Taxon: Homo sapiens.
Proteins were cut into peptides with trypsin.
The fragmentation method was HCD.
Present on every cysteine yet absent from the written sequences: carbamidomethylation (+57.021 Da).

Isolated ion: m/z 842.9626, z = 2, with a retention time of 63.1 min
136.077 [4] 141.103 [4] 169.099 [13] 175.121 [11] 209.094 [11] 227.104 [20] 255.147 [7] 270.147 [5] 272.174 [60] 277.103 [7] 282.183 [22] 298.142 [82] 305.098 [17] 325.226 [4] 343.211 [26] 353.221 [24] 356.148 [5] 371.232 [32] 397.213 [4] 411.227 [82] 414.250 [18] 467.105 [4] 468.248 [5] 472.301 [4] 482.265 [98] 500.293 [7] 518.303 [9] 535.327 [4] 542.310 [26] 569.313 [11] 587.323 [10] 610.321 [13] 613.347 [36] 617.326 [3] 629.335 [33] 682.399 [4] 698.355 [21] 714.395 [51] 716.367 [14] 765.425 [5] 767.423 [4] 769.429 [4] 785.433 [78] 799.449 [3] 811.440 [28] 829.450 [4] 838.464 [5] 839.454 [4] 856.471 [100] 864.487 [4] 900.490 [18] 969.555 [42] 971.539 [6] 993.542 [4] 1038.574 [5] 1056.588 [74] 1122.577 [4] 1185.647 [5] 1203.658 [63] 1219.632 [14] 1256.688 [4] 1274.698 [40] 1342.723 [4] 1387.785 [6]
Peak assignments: {"internal PA-CO": 141.103, "internal PA": 169.099, "y1+": 175.121, "b2-H2O+": 209.094, "b2+": 227.104, "y2-NH3+": 255.147, "a3+": 270.147, "y2+": 272.174, "internal PAL": 282.183, "b3+": 298.142, "y3+": 343.211, "internal PALA": 353.221, "b4+": 411.227, "y4+": 414.250, "b5+": 482.265, "internal PALAF": 500.293, "y5+": 542.310, "internal PALAFS": 587.323, "y6+": 613.347, "b6+": 629.335, "b7-H2O+": 698.355, "y7+": 714.395, "b7+": 716.367, "y8-H2O+": 767.423, "y16-H2O++": 769.429, "y8+": 785.433, "b8-H2O+": 811.440, "b8+": 829.450, "y9-H2O+": 838.464, "y9+": 856.471, "b9+": 900.490, "y10+": 969.555, "y11-H2O+": 1038.574, "y11+": 1056.588, "y12-H2O+": 1185.647, "y12+": 1203.658, "y13-H2O+": 1256.688, "y13+": 1274.698, "b14+": 1342.723, "y14+": 1387.785}
Shortlist:
1) [Acetyl]-SPALAFSLAATAQAAPR - 99%
Elemental formula: C75H121N21O23
Explained intensity: 87%
Protein: KH domain-containing RNA-binding protein QKI (QKI, Q96PU8)
Observed mass: 1683.911 Da